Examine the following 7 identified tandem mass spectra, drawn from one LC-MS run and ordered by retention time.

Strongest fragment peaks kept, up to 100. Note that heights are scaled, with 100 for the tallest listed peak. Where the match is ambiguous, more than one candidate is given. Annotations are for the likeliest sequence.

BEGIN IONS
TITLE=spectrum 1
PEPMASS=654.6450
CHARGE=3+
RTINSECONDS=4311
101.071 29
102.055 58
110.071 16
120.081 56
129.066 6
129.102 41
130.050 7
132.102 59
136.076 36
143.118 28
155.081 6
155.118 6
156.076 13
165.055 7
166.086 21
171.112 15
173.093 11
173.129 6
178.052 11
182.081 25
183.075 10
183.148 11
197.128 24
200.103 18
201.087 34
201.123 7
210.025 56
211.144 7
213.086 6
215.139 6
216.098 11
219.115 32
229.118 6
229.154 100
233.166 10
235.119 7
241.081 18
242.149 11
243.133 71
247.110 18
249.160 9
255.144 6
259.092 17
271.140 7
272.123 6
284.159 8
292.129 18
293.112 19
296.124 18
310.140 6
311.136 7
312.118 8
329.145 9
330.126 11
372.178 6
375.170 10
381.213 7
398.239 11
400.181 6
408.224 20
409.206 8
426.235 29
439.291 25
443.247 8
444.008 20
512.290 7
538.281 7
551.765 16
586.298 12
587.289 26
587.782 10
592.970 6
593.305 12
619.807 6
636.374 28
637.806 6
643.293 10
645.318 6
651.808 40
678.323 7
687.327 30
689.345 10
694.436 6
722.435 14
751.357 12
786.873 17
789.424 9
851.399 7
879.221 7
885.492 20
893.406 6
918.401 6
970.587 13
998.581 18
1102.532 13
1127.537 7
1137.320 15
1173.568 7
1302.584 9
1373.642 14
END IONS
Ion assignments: [(132.102, "y1 +L"), (247.110, "b2 +M[+15.9949]V"), (375.170, "b3 +Q"), (1102.532, "b10"), (551.765, "b10^2"), (1173.568, "b11 +A"), (587.289, "b11^2"), (651.808, "b12^2 +E"), (1373.642, "b13 +A"), (687.327, "b13^2"), (751.357, "b14^2 +Q"), (786.873, "b15^2 +A"), (851.399, "b16^2 +E"), (243.133, "y2-H2O"), (372.178, "y3-H2O"), (643.293, "y6-NH3"), (678.323, "b13-H2O^2"), (219.115, "a2"), (271.140, "internal AQA"), (272.123, "internal AEA"), (311.136, "internal EAQ-H2O"), (329.145, "internal EAQ"), (400.181, "internal AEAQ"), (101.071, "immonium Q"), (102.055, "immonium E")]
Potential peptides:
- M[+15.9949]VQNGLSRAEAEAQAEEL, probability 99%
Mods: oxidation on M1
Error: -1.5 ppm
Protein match: Pyruvate carboxylase, mitochondrial (PC, P11498)
Residues: 921-938
Organism: Homo sapiens
Residues the ladder does not order: M1-V2, N4-E10

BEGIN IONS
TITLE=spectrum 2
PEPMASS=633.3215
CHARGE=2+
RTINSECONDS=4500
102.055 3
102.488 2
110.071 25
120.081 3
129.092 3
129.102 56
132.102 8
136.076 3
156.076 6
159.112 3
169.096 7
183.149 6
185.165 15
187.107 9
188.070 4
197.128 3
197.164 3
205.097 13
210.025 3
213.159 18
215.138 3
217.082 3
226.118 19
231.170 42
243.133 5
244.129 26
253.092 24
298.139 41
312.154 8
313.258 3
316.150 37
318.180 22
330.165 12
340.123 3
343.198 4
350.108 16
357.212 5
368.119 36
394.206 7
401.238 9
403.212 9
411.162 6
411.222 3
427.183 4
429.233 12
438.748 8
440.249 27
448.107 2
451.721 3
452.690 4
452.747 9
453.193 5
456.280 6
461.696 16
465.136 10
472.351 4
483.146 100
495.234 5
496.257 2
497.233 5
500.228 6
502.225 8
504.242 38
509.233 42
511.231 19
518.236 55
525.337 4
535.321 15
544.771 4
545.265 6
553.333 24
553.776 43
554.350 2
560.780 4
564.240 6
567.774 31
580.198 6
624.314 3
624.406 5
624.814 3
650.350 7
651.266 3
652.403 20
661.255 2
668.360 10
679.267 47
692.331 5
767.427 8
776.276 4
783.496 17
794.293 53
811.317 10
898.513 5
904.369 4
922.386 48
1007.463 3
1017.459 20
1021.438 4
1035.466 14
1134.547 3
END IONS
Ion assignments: [(132.102, "y1 +L"), (231.170, "y2 +V"), (472.351, "y4 +KI"), (783.496, "y7 +PVD"), (368.119, "b3 +DDH"), (483.146, "b4 +D"), (580.198, "b5 +P"), (679.267, "b6 +V"), (794.293, "b7 +D"), (922.386, "b8 +K"), (461.696, "b8^2"), (1035.466, "b9 +I"), (518.236, "b9^2"), (1134.547, "b10 +V"), (567.774, "b10^2"), (213.159, "y2-H2O"), (350.108, "b3-H2O"), (465.136, "b4-H2O"), (661.255, "b6-H2O"), (776.276, "b7-H2O"), (904.369, "b8-H2O"), (452.690, "b8-H2O^2"), (1017.459, "b9-H2O"), (509.233, "b9-H2O^2"), (340.123, "a3"), (624.314, "precursor-H2O^2"), (197.128, "internal PV"), (244.129, "internal DK"), (253.092, "internal DH"), (312.154, "internal DPV"), (343.198, "internal VDK"), (357.212, "internal DKI"), (427.183, "internal DPVD"), (440.249, "internal PVDK"), (456.280, "internal VDKI"), (553.333, "internal PVDKI"), (652.403, "internal PVDKIV"), (110.071, "immonium H"), (624.814, "precursor-H2O^2 isotope")]
Potential peptides:
- DDHDPVDKIVL, probability 99%
Mods: none
Error: -1.2 ppm
Protein match: Heterogeneous nuclear ribonucleoproteins A2/B1 (HNRNPA2B1, P22626)
Residues: 161-171
Organism: Homo sapiens
Residues the ladder does not order: D1-H3

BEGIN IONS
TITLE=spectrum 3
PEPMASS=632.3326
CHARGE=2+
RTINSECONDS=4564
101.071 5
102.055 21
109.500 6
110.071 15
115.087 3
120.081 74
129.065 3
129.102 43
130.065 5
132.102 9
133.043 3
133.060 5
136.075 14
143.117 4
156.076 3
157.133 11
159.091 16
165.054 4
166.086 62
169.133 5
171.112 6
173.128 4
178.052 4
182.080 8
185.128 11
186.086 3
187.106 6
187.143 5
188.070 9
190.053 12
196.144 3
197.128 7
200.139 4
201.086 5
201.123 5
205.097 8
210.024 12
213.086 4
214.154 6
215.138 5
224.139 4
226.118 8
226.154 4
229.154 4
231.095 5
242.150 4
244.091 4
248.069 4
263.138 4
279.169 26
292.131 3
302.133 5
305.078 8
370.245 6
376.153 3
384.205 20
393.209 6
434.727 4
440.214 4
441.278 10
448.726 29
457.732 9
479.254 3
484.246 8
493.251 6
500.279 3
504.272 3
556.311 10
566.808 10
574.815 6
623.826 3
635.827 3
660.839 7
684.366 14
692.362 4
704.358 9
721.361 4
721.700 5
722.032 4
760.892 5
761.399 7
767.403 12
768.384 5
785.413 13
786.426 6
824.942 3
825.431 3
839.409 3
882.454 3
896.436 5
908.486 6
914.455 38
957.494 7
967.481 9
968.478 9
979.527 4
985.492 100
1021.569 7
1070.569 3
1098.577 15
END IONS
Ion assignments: [(166.086, "y1 +F"), (279.169, "y2 +L"), (479.254, "y4 +EA"), (370.245, "b4"), (441.278, "b5 +A"), (556.311, "b6 +D"), (684.366, "b7 +Q"), (785.413, "b8 +T"), (393.209, "b8^2"), (914.455, "b9 +E"), (457.732, "b9^2"), (985.492, "b10 +A"), (493.251, "b10^2"), (1098.577, "b11 +L"), (767.403, "b8-H2O"), (768.384, "b8-NH3"), (384.205, "b8-H2O^2"), (448.726, "b9-H2O^2"), (967.481, "b10-H2O"), (484.246, "b10-H2O^2"), (957.494, "a10"), (143.117, "internal GL-CO"), (157.133, "internal LA-CO"), (171.112, "internal GL"), (185.128, "internal LA"), (201.086, "internal EA"), (213.086, "internal TE-H2O"), (231.095, "internal TE"), (242.150, "internal GLA"), (244.091, "internal DQ"), (302.133, "internal TEA"), (101.071, "immonium Q"), (102.055, "immonium E"), (120.081, "immonium F"), (968.478, "b10-H2O isotope")]
Potential peptides:
- KGLAADQTEALF, probability 99%
Mods: none
Error: -0.0 ppm
Protein match: Alpha-1-syntrophin (SNTA1, Q13424)
Residues: 119-130
Organism: Homo sapiens
Residues the ladder does not order: K1-A4

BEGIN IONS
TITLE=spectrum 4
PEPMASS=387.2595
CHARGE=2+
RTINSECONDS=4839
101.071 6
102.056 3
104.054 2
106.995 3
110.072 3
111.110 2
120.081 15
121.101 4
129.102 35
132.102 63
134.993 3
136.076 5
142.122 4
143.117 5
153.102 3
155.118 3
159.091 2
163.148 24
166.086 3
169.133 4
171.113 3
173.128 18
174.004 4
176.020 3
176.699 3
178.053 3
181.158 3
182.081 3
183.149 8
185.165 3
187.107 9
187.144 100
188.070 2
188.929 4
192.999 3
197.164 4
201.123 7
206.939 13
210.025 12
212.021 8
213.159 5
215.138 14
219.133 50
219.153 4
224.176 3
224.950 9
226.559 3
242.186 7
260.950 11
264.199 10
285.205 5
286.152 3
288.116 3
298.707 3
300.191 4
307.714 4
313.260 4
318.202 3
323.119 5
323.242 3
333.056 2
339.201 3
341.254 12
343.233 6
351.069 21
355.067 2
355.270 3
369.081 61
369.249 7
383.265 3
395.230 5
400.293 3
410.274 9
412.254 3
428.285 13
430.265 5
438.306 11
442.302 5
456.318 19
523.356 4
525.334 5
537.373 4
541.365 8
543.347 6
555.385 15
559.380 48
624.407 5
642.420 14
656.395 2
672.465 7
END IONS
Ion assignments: [(132.102, "y1 +L"), (219.133, "y2 +S"), (318.202, "y3 +V"), (559.380, "y5 +KL"), (672.465, "y6 +L"), (215.138, "b2 +TL"), (343.233, "b3 +K"), (456.318, "b4 +L"), (555.385, "b5 +V"), (642.420, "b6 +S"), (201.123, "y2-H2O"), (300.191, "y3-H2O"), (541.365, "y5-H2O"), (438.306, "b4-H2O"), (537.373, "b5-H2O"), (624.407, "b6-H2O"), (187.144, "a2"), (185.165, "internal LV-CO"), (187.107, "internal VS"), (213.159, "internal LV"), (242.186, "internal LK"), (341.254, "internal KLV"), (355.270, "internal LKL"), (428.285, "internal KLVS")]
Potential peptides:
- TLKLVSL, probability 99%
Mods: none
Error: -1.8 ppm
Protein match: Membrane-bound acylglycerophosphatidylinositol O-acyltransferase MBOAT7 (MBOAT7, Q96N66)
Residues: 109-115
Organism: Homo sapiens
Residues the ladder does not order: none

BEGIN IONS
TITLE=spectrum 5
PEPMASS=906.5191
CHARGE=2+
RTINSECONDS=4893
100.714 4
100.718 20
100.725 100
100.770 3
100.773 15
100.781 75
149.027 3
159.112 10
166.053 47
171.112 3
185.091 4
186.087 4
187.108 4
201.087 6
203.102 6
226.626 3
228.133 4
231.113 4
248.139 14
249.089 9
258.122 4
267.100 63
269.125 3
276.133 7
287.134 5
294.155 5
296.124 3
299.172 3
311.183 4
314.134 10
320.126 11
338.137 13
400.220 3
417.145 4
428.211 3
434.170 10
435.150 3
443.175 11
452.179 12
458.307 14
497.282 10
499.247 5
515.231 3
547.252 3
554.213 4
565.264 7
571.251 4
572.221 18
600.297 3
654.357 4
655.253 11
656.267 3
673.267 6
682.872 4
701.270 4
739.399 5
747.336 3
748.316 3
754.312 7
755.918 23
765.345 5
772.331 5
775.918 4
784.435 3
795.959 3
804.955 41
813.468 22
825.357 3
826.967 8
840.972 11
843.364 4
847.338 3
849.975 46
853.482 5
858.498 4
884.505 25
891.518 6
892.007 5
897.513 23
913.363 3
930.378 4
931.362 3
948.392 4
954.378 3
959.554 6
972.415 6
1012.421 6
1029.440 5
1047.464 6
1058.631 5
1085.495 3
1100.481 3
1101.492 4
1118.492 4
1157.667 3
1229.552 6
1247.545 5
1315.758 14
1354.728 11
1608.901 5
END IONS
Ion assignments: [(458.307, "y4"), (858.498, "y8"), (959.554, "y9 +T"), (1315.758, "y13"), (813.468, "y16^2 +PGR"), (187.108, "b2 +SV"), (497.282, "b5 +PGR"), (853.482, "b9"), (1354.728, "b14"), (755.918, "b15^2 +R"), (784.435, "b16^2 +G"), (840.972, "b17^2 +I"), (1608.901, "y16-NH3"), (804.955, "y16-NH3^2"), (775.918, "b16-NH3^2"), (159.112, "a2"), (897.513, "precursor-H2O^2"), (311.183, "internal PGR")]
Potential peptides:
- SVPGRGTVVTGTLERGIL, probability 99%
Mods: none
Error: -1.6 ppm
Protein match: Elongation factor Tu, mitochondrial (TUFM, P49411)
Residues: 270-287
Organism: Homo sapiens
Residues the ladder does not order: S1-V2, P3-R5, G6-V9, G11-E14

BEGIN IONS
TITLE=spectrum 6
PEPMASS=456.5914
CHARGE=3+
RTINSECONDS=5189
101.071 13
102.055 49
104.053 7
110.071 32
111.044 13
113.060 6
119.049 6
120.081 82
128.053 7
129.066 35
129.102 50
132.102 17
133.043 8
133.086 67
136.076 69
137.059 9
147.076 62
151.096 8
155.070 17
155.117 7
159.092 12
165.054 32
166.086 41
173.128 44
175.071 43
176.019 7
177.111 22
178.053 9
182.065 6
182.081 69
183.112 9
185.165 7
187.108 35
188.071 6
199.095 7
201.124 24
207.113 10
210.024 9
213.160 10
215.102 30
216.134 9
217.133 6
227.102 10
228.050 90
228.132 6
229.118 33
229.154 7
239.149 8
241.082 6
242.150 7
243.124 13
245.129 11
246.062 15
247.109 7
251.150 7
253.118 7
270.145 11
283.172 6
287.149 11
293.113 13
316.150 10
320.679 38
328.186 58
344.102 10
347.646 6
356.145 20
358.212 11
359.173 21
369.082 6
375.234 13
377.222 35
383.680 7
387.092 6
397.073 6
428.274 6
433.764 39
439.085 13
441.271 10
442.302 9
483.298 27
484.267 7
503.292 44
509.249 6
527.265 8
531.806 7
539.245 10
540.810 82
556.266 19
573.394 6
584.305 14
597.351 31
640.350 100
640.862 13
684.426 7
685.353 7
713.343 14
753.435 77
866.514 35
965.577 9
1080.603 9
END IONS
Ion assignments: [(132.102, "y1 +L"), (375.234, "y3 +SR"), (503.292, "y4 +Q"), (640.350, "y5 +H"), (320.679, "y5^2"), (753.435, "y6 +L"), (377.222, "y6^2"), (866.514, "y7 +L"), (433.764, "y7^2"), (965.577, "y8 +V"), (483.298, "y8^2"), (1080.603, "y9 +D"), (540.810, "y9^2"), (597.351, "y10^2 +I"), (640.862, "y11^2 +S"), (175.071, "b2 +SS"), (358.212, "y3-NH3"), (531.806, "y9-H2O^2"), (270.145, "b3-H2O"), (147.076, "a2"), (316.150, "internal SID"), (328.186, "internal IDV"), (441.271, "internal IDVL"), (101.071, "immonium Q"), (110.071, "immonium H")]
Potential peptides:
- SSIDVLLHQSRL, probability 99%
Mods: none
Error: -3.3 ppm
Protein match: DNA-dependent protein kinase catalytic subunit (PRKDC, P78527)
Residues: 3115-3126
Organism: Homo sapiens
Residues the ladder does not order: S10-R11

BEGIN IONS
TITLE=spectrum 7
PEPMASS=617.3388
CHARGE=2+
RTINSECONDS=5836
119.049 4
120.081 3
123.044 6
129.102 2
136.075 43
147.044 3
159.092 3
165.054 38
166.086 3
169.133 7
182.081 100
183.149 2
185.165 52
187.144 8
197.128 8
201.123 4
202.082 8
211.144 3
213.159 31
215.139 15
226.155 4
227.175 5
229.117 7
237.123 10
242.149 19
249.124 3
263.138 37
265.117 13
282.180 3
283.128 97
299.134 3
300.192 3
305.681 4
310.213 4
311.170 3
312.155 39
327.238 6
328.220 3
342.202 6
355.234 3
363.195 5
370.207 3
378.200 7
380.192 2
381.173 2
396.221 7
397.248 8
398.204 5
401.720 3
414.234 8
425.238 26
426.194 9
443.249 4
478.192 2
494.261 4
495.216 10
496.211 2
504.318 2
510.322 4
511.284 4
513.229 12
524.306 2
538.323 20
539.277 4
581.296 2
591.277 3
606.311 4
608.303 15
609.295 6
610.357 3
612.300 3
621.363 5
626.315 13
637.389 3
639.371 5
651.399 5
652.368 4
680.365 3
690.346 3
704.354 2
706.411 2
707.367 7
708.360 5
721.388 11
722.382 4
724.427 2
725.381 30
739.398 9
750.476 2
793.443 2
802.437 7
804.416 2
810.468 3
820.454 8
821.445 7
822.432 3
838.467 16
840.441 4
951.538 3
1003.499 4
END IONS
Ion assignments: [(182.081, "y1 +Y"), (283.128, "y2 +T"), (213.159, "b2 +IV"), (300.192, "b3 +S"), (414.234, "b4 +N"), (511.284, "b5 +P"), (610.357, "b6 +V"), (725.381, "b7 +D"), (838.467, "b8 +I"), (265.117, "y2-H2O"), (378.200, "y3-H2O"), (606.311, "y5-H2O"), (802.437, "y7-H2O"), (1003.499, "y9-H2O"), (282.180, "b3-H2O"), (396.221, "b4-H2O"), (494.261, "b5-NH3"), (707.367, "b7-H2O"), (708.360, "b7-NH3"), (821.445, "b8-NH3"), (185.165, "a2"), (810.468, "a8"), (169.133, "internal PV-CO"), (187.144, "internal LT-CO"), (197.128, "internal PV"), (201.123, "internal DI-CO"), (202.082, "internal SN"), (215.139, "internal LT"), (227.175, "internal IL"), (229.117, "internal DI"), (299.134, "internal SNP"), (310.213, "internal ILT-H2O"), (311.170, "internal NPV"), (312.155, "internal PVD"), (328.220, "internal ILT"), (342.202, "internal DIL"), (398.204, "internal VSNP"), (425.238, "internal PVDI"), (443.249, "internal DILT"), (538.323, "internal PVDIL"), (639.371, "internal PVDILT"), (136.075, "immonium Y")]
Potential peptides:
- IVSNPVDILTY, probability 99%
Mods: none
Error: -1.8 ppm
Residues the ladder does not order: I1-V2

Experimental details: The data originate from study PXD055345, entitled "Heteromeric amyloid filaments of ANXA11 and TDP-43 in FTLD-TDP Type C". Organism of origin: Homo sapiens. The sample: material: prefrontal cortex, sarkosyl-insoluble filament extract; clinical group: FTLD-TDP type C; extract: sarkosyl-insoluble, chymotrypsin digest; fraction: 1. Enzymatic digestion was performed using chymotrypsin. The measurements used Q Exactive Plus as the mass spectrometer and HCD for fragmentation.